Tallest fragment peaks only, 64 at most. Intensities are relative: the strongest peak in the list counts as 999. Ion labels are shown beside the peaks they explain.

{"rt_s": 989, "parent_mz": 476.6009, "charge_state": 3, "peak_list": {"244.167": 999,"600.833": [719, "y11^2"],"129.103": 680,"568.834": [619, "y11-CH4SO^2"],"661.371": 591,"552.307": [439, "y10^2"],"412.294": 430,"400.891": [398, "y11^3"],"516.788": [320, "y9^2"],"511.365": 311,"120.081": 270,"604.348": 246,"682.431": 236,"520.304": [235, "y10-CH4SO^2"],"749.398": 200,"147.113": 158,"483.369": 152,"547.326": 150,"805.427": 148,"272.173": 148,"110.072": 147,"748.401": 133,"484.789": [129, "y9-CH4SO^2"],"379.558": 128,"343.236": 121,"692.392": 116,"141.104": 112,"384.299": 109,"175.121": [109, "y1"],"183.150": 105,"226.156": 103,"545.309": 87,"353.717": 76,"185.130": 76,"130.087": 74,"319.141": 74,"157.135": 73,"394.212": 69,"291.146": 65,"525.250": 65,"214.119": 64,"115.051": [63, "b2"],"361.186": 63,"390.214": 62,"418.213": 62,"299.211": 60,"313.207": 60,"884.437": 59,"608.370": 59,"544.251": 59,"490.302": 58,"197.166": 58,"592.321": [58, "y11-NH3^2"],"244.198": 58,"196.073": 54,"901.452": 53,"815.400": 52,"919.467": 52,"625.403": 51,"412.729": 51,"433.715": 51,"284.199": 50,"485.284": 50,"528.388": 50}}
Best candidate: GGIPAGTVSIPM[+15.9949]RR
Estimated confidence: probable
Other possibilities: none
Modifications: oxidation on M12
Molecular formula: C60H106N20O18S
Monoisotopic mass: 1426.7715 Da
Error: +6.6 ppm
Matched intensity: 29%
Backbone bonds with an ion: 5 of 13
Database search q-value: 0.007
Protein match: Peptidase M42, domain 2 (DEACI_2553, A0A8S0VXG9)
Position in protein: 300-313
Organism: Acididesulfobacillus acetoxydans
Probable co-eluting peptide: KVAIVNGSGGGFVPK, 3+, precursor 477.28. Ions: 147.11: y1; 244.17: y2; 299.21: b3; 343.24: y3; 412.29: b4; 490.30: y4; 511.37: b5; 547.33: y5; 604.35: y6; 625.40: b6; 661.37: y7; 682.43: b7; 748.40: y8; 805.43: y9; 919.47: y10

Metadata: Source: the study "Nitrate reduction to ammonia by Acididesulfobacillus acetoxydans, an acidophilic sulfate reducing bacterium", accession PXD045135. Species sampled: Acididesulfobacillus acetoxydans. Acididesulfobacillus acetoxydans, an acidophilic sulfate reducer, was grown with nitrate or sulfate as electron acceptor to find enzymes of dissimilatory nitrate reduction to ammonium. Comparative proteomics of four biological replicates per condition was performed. The sample: strain: DSM 29876; material: cells; medium: anoxic basal medium with glycerol and yeast extract; time: mid-exponential phase; treatment: sulfate as electron acceptor (20 mM sulfate). Enzymatic digestion was performed using trypsin. Instrument = Orbitrap Exploris 480; fragmentation = HCD.